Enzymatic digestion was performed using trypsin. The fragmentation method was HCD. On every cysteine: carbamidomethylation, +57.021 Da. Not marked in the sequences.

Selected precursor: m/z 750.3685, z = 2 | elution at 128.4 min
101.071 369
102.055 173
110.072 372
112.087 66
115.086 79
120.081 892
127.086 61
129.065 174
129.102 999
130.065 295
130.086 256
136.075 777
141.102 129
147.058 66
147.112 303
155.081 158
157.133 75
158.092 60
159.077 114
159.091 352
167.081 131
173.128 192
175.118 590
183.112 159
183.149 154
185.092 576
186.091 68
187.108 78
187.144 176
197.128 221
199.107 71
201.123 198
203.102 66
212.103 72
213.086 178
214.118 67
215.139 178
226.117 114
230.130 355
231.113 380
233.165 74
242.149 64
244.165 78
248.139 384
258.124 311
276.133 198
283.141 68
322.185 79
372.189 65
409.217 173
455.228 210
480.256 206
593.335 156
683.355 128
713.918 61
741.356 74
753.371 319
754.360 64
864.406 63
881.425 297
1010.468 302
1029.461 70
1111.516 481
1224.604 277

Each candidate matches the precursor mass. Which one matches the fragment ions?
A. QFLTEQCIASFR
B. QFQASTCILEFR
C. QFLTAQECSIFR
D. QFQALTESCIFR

Result: A, QFLTEQCIASFR. Ion types: b and y; matched: 11 for A, 4 for B, 6 for C and 4 for D.

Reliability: confident, 99%
Peak assignments: 101.071 a(1), 102.055 immonium E, 112.087 immonium R-NH3, 120.081 immonium F, 158.092 y(1)-NH3, 175.118 y(1), 248.139 a(2), 258.124 b(2)-H2O, 276.133 b(2), 322.185 y(2), 372.189 b(3)-NH3, 409.217 y(3), 480.256 y(4), 593.335 y(5), 741.356 parent-H2O++, 753.371 y(6), 864.406 y(7)-NH3, 881.425 y(7), 1010.468 y(8), 1111.516 y(9), 1224.604 y(10)